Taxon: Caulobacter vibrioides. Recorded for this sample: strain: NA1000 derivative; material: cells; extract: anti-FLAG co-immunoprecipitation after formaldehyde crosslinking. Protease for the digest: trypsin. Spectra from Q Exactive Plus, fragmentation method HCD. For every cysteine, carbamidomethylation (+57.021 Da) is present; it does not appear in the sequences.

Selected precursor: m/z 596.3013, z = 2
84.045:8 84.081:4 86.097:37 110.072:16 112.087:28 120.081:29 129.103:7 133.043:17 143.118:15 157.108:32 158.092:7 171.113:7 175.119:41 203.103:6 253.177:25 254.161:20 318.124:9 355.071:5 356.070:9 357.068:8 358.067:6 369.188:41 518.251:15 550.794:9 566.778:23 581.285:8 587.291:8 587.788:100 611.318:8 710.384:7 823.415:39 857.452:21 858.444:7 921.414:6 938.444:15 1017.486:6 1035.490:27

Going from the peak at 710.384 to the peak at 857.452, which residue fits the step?
Peak-to-peak difference 147.068; matches phenylalanine (F), residue mass 147.068.

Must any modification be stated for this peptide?
The answer is no.

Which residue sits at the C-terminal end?
Arginine [R].

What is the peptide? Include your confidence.
RPDLEVFCR
Match probability: 99%

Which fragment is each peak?
84.045 immonium E-H2O, 86.097 immonium L/I, 112.087 immonium R-NH3, 120.081 immonium F, 133.043 immonium C(cam), 157.108 y(1)-H2O, 158.092 y(1)-NH3, 175.119 y(1), 254.161 b(2), 318.124 y(2)-NH3, 369.188 b(3), 518.251 y(8)++, 581.285 y(4), 587.291 precursor-H2O++, 587.788 precursor-NH3++, 611.318 b(5), 710.384 b(6), 823.415 y(6), 857.452 b(7), 921.414 y(7)-NH3, 938.444 y(7), 1017.486 b(8), 1035.490 y(8)

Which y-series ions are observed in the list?
y1, y4, y6, y7 and y8.